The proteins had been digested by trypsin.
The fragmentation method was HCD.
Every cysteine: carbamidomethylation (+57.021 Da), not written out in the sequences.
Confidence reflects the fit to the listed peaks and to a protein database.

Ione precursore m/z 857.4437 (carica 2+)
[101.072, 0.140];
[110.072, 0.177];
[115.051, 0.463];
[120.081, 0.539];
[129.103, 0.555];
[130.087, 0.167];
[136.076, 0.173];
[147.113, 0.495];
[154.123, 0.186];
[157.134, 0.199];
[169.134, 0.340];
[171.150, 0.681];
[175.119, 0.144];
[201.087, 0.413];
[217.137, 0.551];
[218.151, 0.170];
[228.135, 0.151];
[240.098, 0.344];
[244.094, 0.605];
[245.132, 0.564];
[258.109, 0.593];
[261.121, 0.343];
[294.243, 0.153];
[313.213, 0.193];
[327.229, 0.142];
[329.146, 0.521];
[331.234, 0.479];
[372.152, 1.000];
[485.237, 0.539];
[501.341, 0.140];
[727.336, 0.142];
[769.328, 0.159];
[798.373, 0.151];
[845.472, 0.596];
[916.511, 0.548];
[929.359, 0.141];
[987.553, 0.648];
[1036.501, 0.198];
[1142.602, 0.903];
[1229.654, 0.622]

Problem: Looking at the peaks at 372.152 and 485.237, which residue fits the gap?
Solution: The gap is 113.085, which matches leucine or isoleucine (L/I), residue mass 113.084.

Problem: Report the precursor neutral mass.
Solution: 1712.873 Da, i.e. (m/z − 1.00728) × 2.

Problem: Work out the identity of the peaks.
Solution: [(101.072, "Q immonium"), (115.051, "b1"), (129.103, "y1-H2O"), (130.087, "y1-NH3"), (147.113, "y1"), (201.087, "internal EA"), (218.151, "y2"), (228.135, "internal IN"), (240.098, "internal EQ-H2O"), (244.094, "b2"), (258.109, "internal EQ"), (329.146, "internal AAGE"), (331.234, "y3"), (372.152, "b3"), (485.237, "b4"), (501.341, "y5"), (727.336, "b6"), (798.373, "b7"), (845.472, "y9"), (916.511, "y10"), (987.553, "y11"), (1229.654, "y13")]

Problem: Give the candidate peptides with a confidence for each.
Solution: [Carbamyl]-AEQINQAAGEASAVLAK, 0.85

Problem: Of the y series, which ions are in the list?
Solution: y1, y2, y3, y5, y9, y10, y11 and y13.